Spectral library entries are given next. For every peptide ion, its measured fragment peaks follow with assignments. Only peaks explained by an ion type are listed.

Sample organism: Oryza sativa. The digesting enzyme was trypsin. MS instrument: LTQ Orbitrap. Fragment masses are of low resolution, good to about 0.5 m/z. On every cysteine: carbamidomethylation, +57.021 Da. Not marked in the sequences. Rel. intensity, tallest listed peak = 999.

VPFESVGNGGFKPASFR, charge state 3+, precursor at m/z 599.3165
473.36   26 [b(4)]; 540.93   27 [y(10)++]; 566.50   999 [y(16)+++]; 569.56   165 [y(11)++]; 577.28   148 [y(5)]
578.42   40 [y(5) iso1]; 619.01   55 [y(12)++]; 662.31   297 [y(13)++]; 726.85   311 [y(14)++]; 800.58   716 [y(15)++]
Probability: 99%

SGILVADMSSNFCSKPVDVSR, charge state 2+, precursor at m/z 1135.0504
361.33   178 [y(3)]; 476.30   94 [y(4)]; 638.37   42 [b(7)-H2O]; 654.44   54 [y(6)-H2O]; 672.46   999 [y(6)]
673.42   245 [y(6) iso1]; 787.33   53 [b(8)]; 800.60   137 [y(7)]; 801.60   42 [y(7) iso1]; 807.42   118 [y(14)++]
865.04   65 [y(15)++]; 874.39   49 [b(9)]; 887.55   152 [y(8)]; 888.57   72 [y(8) iso1]; 900.80   116 [y(16)++]
950.25   162 [y(17)++]; 1006.69   126 [y(18)++]; 1030.60   44 [y(9)-NH3]; 1047.51   203 [y(9)]; 1048.64   69 [y(9) iso1]
1057.32   62 [b(11)-H2O]; 1063.35   51 [y(19)++]; 1194.62   172 [y(10)]; 1195.71   59 [y(10) iso1]; 1204.46   43 [b(12)-H2O]
1205.42   59 [b(12)-NH3]; 1222.42   144 [b(12)]; 1223.53   62 [b(12) iso1]; 1291.57   39 [y(11)-NH3]; 1308.75   159 [y(11)]
1309.64   61 [y(11) iso1]; 1382.47   37 [b(13)]; 1395.69   172 [y(12)]; 1396.72   148 [y(12) iso1]; 1451.62   43 [b(14)-H2O]
1465.77   48 [y(13)-NH3]; 1469.53   43 [b(14)]; 1482.72   252 [y(13)]; 1483.70   145 [y(13) iso1]; 1580.65   52 [b(15)-NH3]
1613.75   350 [y(14)]; 1614.80   200 [y(14) iso1]; 1728.75   169 [y(15)]; 1729.83   108 [y(15) iso1]; 1782.73   54 [y(16)-NH3]
1799.73   230 [y(16)]; 1800.75   207 [y(16) iso1]; 1898.73   50 [y(17)]; 1899.81   46 [y(17) iso1]; 1908.85   345 [b(18)]
1909.82   169 [b(18) iso1]
Probability: 99%

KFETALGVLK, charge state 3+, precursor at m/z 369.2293
208.80   86 [y(4)++]; 260.31   83 [y(2)]; 265.21   496 [y(5)++]; 276.35   82 [b(2)]; 341.26   93 [y(3)-H2O]
345.55   426 [b(6)++]; 351.27   111 [y(7)++]; 359.47   150 [y(3)]; 416.33   924 [y(4)]; 417.38   42 [y(4) iso1]
423.86   90 [b(8)++]; 488.28   134 [b(4)-H2O]; 489.24   32 [b(4)-H2O iso1]; 506.16   113 [b(4)]; 529.44   401 [y(5)]
530.32   38 [y(5) iso1]; 577.19   999 [b(5)]; 578.22   96 [b(5) iso1]; 690.36   65 [b(6)]
Probability: 99%

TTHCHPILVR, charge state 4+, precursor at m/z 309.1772
274.03   996 [y(2)]; 283.15   113 [b(7)+++]; 299.37   425 [y(5)++]; 319.18   147 [b(5)++]; 378.32   999 [y(9)+++]
387.23   451 [y(3)]; 388.16   66 [y(3) iso1]; 415.31   188 [b(7)-H2O++]; 424.35   315 [b(7)++]; 447.69   40 [y(7)++]
480.95   82 [b(8)++]; 597.35   21 [y(5)]
Probability: 99%

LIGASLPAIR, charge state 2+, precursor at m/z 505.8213
199.19   99 [a(2)]; 227.17   178 [b(2)]; 355.17   90 [b(4)]; 392.97   49 [y(8)++]; 424.27   22 [b(5)-H2O]
442.17   64 [b(5)]; 449.41   23 [y(9)++]; 456.37   384 [y(4)]; 496.79   257 [prec-H2O++]; 527.45   25 [a(6)]
537.17   91 [b(6)-H2O]; 555.27   115 [b(6)]; 569.53   103 [y(5)]; 656.41   351 [y(6)]; 727.54   62 [y(7)]
766.56   55 [y(8)-H2O]; 784.50   999 [y(8)]
Probability: 99%